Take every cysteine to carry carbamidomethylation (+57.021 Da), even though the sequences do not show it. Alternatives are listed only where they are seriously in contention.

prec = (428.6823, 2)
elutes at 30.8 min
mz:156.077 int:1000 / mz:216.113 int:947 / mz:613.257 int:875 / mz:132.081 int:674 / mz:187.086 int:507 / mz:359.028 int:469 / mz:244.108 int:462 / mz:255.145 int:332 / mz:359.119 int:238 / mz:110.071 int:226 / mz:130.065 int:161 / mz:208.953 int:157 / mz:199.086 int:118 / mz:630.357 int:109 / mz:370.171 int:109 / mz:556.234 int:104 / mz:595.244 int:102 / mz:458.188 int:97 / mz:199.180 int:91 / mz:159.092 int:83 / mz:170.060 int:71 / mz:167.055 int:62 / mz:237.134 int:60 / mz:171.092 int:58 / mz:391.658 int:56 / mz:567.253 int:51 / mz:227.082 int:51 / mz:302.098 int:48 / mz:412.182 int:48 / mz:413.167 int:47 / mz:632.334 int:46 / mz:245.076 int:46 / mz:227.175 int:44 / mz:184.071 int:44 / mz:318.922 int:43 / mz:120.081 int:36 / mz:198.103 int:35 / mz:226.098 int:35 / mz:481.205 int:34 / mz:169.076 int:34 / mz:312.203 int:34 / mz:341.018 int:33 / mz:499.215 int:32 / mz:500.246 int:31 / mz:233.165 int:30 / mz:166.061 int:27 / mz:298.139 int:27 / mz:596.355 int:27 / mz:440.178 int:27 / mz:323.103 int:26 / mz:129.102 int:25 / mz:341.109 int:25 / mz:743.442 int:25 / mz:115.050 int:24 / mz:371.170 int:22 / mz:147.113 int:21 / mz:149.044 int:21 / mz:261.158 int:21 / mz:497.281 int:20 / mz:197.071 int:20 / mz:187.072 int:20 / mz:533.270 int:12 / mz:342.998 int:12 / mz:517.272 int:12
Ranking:
  GWGGEDVH, probability 99%
Formula: C37H49N11O13
Precursor error: -1.3 ppm
Bonds covered: 6 of 7
Stretches of unproven order: G1-W2
Peak annotations: 110.071 is imm H; 115.050 is internal GG; 156.077 is y1; 159.092 is imm W; 187.072 is internal GE; 216.113 is a2; 226.098 is b2-H2O; 237.134 is y2-H2O; 244.108 is b2; 245.076 is internal ED; 255.145 is y2; 302.098 is internal GED; 359.119 is internal GGED; 370.171 is y3; 481.205 is y4-H2O; 499.215 is y4; 556.234 is y5; 595.244 is y6-H2O; 613.257 is y6

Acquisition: Sampled organism(s): Homo sapiens. Precursor fragmentation: HCD.